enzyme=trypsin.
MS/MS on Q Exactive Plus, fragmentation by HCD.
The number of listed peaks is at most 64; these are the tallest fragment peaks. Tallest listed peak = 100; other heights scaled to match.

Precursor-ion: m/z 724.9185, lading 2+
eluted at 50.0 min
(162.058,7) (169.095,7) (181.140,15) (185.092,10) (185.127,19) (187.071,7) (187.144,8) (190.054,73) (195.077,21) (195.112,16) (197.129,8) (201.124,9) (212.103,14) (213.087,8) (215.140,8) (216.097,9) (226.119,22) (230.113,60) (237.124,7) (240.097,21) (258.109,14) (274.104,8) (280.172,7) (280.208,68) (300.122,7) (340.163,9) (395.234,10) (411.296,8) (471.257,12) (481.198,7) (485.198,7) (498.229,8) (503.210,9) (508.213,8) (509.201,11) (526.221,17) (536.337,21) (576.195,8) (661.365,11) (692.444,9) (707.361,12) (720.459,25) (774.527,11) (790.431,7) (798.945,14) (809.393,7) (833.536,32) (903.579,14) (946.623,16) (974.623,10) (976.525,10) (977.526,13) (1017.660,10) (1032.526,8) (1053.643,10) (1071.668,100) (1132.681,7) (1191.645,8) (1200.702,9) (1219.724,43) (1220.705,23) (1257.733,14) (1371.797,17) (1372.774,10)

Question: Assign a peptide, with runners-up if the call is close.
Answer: {"TQSDAIITQQLVK[Label:2H(4)]": 0.99}

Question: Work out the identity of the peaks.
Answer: 720.459 -> y6 | 833.536 -> y7 | 946.623 -> y8 | 1017.660 -> y9 | 1132.681 -> y10 | 1219.724 -> y11 | 230.113 -> b2 | 503.210 -> b5 | 212.103 -> b2-H2O | 213.087 -> b2-NH3 | 300.122 -> b3-NH3 | 485.198 -> b5-H2O | 274.104 -> int SDA | 471.257 -> int ITQQ

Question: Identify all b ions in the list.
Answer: b2 and b5.

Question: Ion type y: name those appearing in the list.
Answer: y6, y7, y8, y9, y10 and y11.